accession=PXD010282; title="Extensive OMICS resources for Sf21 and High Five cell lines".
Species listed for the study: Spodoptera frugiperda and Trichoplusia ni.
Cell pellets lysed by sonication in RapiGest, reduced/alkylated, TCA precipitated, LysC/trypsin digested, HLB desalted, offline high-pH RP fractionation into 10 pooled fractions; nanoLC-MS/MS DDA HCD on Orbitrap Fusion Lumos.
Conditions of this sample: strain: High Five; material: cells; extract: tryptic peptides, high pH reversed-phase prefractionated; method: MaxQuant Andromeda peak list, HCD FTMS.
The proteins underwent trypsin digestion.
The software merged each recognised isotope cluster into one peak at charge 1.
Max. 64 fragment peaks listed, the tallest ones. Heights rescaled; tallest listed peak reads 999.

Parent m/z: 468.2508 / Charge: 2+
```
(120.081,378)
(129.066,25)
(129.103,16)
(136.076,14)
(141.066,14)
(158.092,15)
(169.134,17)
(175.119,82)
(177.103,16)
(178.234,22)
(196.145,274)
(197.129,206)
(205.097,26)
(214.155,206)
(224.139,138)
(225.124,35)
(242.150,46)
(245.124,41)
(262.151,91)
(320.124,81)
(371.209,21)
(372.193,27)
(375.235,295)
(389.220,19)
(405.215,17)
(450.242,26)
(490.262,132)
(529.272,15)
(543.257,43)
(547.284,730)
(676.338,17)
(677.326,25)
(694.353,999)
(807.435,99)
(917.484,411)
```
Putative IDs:
#1 QLFGDISR, confident
Modified residues: none; Calculated monoisotopic mass: 934.4872 Da; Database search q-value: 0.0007; Order not fixed by the main ion series: none
Fragment ions: imm(F) at 120.081; y1-NH3 at 158.092; y1 at 175.119; int FG-CO at 177.103; int FG at 205.097; a2 at 214.155; b2-H2O at 224.139; b2-NH3 at 225.124; b2 at 242.150; y2-NH3 at 245.124; y2 at 262.151; int FGD at 320.124; b3-H2O at 371.209; b3-NH3 at 372.193; y3 at 375.235; b3 at 389.220; y4 at 490.262; y5-H2O at 529.272; b5-H2O at 543.257; y5 at 547.284; y6-H2O at 676.338; y6-NH3 at 677.326; y6 at 694.353; y7 at 807.435